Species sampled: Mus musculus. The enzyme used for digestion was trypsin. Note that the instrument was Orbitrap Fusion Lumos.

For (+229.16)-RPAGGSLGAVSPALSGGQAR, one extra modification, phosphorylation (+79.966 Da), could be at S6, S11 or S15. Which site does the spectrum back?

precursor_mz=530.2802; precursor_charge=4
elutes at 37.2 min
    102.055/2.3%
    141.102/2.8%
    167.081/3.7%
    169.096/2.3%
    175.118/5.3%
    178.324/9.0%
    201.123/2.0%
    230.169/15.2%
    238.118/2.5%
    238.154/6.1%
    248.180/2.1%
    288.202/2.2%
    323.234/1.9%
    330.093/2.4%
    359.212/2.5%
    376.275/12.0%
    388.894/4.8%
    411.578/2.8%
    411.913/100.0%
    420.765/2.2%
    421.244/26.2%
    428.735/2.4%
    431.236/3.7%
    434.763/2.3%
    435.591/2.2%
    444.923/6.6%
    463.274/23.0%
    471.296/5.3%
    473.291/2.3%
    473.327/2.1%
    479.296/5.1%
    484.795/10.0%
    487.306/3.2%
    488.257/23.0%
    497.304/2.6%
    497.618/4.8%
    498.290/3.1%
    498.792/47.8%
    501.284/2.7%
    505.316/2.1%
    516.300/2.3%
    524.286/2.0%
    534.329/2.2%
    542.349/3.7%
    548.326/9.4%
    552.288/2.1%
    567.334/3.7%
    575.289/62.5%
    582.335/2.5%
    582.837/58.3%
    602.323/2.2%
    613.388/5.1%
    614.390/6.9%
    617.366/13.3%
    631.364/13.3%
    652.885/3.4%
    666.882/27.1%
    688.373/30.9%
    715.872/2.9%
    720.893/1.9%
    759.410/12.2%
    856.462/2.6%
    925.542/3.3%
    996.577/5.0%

The residue carrying it is S11: (+229.16)-RPAGGSLGAVS(+79.97)PALSGGQAR. S11, not S15, is consistent with y6 at 575.289, y7 at 688.373 and y8 at 759.410. It is S11, and not S6, that fits b8++ at 463.274, b9++ at 498.792 and b10++ at 548.326.

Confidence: secure
Ions assigned: 141.102 (internal PA-CO), 169.096 (internal PA), 175.118 (y1), 201.123 (internal SL), 230.169 (cleaved tag), 428.735 (y9++), 431.236 (y4), 434.763 (b7++), 463.274 (b8++), 488.257 (y5), 498.792 (b9++), 548.326 (b10++), 575.289 (y6), 582.837 (b11-H3PO4++), 631.364 (b12-H3PO4++), 666.882 (b13-H3PO4++), 688.373 (y7), 715.872 (b13++), 759.410 (y8), 856.462 (y9), 925.542 (b8), 996.577 (b9)